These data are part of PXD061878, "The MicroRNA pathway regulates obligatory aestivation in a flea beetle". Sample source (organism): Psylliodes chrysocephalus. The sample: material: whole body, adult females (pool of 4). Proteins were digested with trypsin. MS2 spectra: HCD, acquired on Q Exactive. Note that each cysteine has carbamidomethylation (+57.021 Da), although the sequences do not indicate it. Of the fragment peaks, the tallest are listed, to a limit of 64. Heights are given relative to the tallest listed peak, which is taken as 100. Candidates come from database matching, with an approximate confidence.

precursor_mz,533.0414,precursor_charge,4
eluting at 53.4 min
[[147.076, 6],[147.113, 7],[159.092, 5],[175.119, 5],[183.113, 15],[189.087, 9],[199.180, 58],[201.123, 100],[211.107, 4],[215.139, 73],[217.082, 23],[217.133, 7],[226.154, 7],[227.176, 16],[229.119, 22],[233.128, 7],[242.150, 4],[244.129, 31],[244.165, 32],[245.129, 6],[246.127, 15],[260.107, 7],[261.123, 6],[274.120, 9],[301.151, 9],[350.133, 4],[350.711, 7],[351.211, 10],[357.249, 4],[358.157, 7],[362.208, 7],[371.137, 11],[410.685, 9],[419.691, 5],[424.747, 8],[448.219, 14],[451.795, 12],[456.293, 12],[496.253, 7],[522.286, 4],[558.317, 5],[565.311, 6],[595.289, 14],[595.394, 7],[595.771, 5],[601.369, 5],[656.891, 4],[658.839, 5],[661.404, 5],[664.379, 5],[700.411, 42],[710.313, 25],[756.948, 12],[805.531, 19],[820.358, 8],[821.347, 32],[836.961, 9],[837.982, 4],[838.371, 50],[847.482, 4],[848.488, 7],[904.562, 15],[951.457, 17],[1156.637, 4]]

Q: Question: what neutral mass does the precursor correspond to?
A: 2128.136 Da, the result of (m/z minus 1.00728) times 4.

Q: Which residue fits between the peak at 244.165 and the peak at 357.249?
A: Taking the difference yields 113.084, in agreement with leucine or isoleucine (L/I), residue mass 113.084.

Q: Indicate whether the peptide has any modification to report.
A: None.

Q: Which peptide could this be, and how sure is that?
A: DLEVCLSGTHLPHTVLLPK
Probability correct: 99%

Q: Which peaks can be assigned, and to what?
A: 147.113 is y1 +K, 244.165 is y2 +P, 357.249 is y3 +L, 904.562 is y8, 656.891 is y12²⁺, 700.411 is y13²⁺ +S, 756.948 is y14²⁺ +L, 836.961 is y15²⁺ +C, 558.317 is y15³⁺, 229.119 is b2 +DL, 358.157 is b3 +E, 226.154 is y2-H2O, 211.107 is b2-H2O, 201.123 is a2, 661.404 is internal PHTVLL

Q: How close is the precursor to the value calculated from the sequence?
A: Against the calculated m/z of 533.0410, the error is +0.7 ppm.

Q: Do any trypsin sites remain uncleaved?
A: Missed cleavages: none.

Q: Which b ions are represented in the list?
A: b2 and b3.

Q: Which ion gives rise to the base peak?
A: The ion a2 gives the peak at m/z 201.123; it corresponds to the first 2 residues (DL), charge 1+, minus CO.